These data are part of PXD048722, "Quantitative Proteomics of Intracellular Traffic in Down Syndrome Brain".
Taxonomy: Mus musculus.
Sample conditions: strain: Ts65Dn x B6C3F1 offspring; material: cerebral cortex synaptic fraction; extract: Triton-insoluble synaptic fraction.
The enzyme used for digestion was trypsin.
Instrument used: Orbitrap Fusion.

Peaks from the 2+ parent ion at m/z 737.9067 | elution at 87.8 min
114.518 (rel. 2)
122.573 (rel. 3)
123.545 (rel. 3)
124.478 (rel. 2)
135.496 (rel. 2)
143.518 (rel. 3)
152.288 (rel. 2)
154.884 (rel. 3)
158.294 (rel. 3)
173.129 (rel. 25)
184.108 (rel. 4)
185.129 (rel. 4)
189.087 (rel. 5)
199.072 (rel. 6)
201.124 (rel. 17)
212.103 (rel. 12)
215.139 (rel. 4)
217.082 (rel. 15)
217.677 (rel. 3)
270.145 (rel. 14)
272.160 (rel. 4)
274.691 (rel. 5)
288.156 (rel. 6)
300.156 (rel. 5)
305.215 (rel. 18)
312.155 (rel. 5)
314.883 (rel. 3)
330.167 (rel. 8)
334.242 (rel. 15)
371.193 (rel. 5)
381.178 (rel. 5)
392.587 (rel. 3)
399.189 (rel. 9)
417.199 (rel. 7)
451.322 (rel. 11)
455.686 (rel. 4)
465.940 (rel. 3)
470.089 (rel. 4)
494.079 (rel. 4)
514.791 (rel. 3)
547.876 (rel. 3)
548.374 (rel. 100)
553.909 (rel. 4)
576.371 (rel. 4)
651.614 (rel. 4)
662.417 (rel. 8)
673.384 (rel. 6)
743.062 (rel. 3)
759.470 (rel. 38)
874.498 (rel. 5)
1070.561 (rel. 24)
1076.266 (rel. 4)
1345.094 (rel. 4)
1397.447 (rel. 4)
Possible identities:
1) SLSELADPNPK(+304.21) (confidence 0.99)
Calculated monoisotopic mass: 1473.8000 Da; Measured neutral mass: 1473.799 Da; Order not fixed by the main ion series: S1-L2, L5-A6
Fragment matches:
173.13  a2
184.11  int(PN-CO)
185.13  int(LA)
189.09  int(SE-CO)
199.07  int(SE-H2O)
201.12  b2
212.10  int(PN)
217.08  int(SE)
270.15  b3-H2O
288.16  b3
300.16  int(LAD)
305.22  whole tag
312.16  int(LSE-H2O)
330.17  int(LSE)
399.19  b4-H2O
417.20  b4
451.32  y1
548.37  y2
662.42  y3
759.47  y4
874.50  y5